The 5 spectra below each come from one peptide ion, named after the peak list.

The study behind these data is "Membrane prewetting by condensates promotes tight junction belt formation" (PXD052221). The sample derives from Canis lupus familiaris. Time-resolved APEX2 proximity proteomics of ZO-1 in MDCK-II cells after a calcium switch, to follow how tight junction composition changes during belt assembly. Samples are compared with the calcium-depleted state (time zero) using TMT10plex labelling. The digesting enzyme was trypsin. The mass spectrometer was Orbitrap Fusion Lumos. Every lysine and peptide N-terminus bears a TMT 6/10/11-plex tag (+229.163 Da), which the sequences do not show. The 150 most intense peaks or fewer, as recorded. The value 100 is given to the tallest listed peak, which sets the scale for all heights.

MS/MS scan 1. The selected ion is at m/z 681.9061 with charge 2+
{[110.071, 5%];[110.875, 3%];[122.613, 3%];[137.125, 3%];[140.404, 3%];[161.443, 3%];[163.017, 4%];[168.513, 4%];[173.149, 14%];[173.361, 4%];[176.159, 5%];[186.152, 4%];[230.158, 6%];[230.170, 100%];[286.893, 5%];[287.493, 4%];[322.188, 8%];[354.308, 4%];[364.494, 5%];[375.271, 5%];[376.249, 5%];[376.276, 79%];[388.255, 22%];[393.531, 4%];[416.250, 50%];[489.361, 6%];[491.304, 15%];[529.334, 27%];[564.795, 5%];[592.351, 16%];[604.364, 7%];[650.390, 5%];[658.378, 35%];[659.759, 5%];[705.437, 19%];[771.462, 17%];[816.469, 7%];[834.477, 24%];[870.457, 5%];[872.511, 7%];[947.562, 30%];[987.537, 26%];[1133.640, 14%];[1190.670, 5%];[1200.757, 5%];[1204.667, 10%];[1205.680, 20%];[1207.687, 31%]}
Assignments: 376.276 = y(1) +K; 491.304 = y(2) +D; 592.351 = y(3) +T; 705.437 = y(4) +L; 834.477 = y(5) +E; 947.562 = y(6) +I; 416.250 = b(1) +W; 529.334 = b(2) +I; 658.378 = b(3) +E; 771.462 = b(4) +L; 872.511 = b(5) +T; 987.537 = b(6) +D; 816.469 = y(5)-H2O; 388.255 = a(1); 230.170 = cleaved tag
Suggested sequence: WIELTDK (0.99)
Modifications: only the fixed ones | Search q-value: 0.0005 | From protein: Actin cross-linking family 7 (MACF1, A0A8C0TGK1) | Order not fixed by the main ion series: none

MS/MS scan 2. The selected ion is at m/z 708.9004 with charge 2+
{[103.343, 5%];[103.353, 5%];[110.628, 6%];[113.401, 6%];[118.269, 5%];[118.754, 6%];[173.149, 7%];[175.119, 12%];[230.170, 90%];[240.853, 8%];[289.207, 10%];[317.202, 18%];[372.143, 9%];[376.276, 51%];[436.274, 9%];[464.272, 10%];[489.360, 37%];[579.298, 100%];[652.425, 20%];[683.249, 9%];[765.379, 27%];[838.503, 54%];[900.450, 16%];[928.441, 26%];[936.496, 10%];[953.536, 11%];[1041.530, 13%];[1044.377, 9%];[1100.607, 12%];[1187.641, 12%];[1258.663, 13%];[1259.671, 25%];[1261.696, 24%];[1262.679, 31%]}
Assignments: 376.276 = y(1) +K; 489.360 = y(2) +L; 652.425 = y(3) +Y; 838.503 = y(4) +W; 953.536 = y(5) +D; 1100.607 = y(6) +F; 317.202 = b(1) +S; 464.272 = b(2) +F; 579.298 = b(3) +D; 765.379 = b(4) +W; 928.441 = b(5) +Y; 1041.530 = b(6) +L; 936.496 = y(5)-NH3; 289.207 = a(1); 436.274 = a(2); 900.450 = a(5); 230.170 = cleaved tag
Suggested sequence: SFDWYLK (0.95)
Modifications: only the fixed ones | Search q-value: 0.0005 | Order not fixed by the main ion series: none

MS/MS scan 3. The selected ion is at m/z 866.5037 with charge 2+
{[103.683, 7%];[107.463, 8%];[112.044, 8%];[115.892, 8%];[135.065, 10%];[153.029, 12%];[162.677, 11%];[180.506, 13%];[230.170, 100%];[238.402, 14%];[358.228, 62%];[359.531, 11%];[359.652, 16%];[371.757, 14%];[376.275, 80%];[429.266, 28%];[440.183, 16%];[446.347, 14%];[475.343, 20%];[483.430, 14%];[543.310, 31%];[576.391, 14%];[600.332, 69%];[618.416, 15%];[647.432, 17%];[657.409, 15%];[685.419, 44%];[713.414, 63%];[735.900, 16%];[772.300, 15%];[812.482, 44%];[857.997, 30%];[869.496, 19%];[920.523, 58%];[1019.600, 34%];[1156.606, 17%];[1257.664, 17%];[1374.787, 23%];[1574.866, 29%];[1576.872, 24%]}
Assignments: 376.275 = y(1) +K; 475.343 = y(2) +V; 576.391 = y(3) +T; 647.432 = y(4) +A; 920.523 = y(7) +GSE; 1019.600 = y(8) +V; 1374.787 = y(12); 358.228 = b(1) +Q; 429.266 = b(2) +A; 543.310 = b(3) +N; 600.332 = b(4) +G; 713.414 = b(5) +I; 812.482 = b(6) +V; 869.496 = b(7) +G; 1156.606 = b(10) +SEA; 1257.664 = b(11) +T; 685.419 = a(5); 857.997 = precursor-NH3^2; 230.170 = cleaved tag
Suggested sequence: QANGIVGSEATVK (0.99)
Modifications: only the fixed ones | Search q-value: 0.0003 | From protein: Translocation protein SEC63 homolog (SEC63, A0A8C0MTX1) | Order not fixed by the main ion series: S8-E9

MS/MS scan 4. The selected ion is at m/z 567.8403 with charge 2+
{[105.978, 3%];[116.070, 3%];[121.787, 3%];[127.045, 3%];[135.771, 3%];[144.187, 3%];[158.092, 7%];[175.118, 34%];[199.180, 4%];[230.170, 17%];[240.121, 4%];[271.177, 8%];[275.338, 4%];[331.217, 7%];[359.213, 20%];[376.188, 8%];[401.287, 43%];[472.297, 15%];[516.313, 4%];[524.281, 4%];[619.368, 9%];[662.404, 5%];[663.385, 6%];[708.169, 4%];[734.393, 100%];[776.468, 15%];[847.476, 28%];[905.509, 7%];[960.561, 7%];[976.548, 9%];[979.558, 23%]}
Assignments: 175.118 = y(1) +R; 401.287 = y(3) +LI; 516.313 = y(4) +D; 663.385 = y(5) +F; 776.468 = y(6) +I; 359.213 = b(1) +E; 472.297 = b(2) +I; 619.368 = b(3) +F; 734.393 = b(4) +D; 847.476 = b(5) +L; 960.561 = b(6) +I; 158.092 = y(1)-NH3; 271.177 = y(2)-NH3; 331.217 = a(1); 376.188 = int IFD; 230.170 = cleaved tag
Suggested sequence: EIFDLIR (0.99)
Modifications: only the fixed ones | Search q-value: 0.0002 | From protein: Cytosolic iron-sulfur assembly component 2B (CIAO2B, A0A8C0T752) | Order not fixed by the main ion series: none

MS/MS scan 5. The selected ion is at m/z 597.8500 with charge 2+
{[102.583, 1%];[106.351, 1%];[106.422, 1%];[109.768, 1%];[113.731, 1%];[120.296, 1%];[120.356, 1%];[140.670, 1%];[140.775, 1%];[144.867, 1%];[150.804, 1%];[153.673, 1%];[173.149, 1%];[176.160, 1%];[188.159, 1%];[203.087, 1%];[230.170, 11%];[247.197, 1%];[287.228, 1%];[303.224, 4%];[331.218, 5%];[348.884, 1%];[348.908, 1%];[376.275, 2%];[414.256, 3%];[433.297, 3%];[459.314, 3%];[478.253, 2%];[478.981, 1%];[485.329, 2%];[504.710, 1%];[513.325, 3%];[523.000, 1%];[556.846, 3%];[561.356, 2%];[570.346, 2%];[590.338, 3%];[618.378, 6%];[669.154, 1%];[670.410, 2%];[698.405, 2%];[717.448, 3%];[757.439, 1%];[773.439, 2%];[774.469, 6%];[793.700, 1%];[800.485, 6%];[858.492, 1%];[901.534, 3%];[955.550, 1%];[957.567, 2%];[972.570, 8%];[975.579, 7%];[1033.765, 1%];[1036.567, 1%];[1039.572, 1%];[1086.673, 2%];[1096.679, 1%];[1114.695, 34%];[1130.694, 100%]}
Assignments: 376.275 = y(1) +K; 433.297 = y(2) +G; 561.356 = y(3) +Q; 618.378 = y(4) +G; 717.448 = y(5) +V; 331.218 = b(1) +T; 478.253 = b(2) +M[Oxidation]; 800.485 = y(6)-CH4SO; 414.256 = b(2)-CH4SO; 513.325 = b(3)-CH4SO; 570.346 = b(4)-CH4SO; 698.405 = b(5)-CH4SO; 303.224 = a(1); 230.170 = cleaved tag
Suggested sequence: TM[Oxidation]VGQGK (0.90)
Modifications: oxidation on M2 | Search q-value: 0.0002 | Order not fixed by the main ion series: none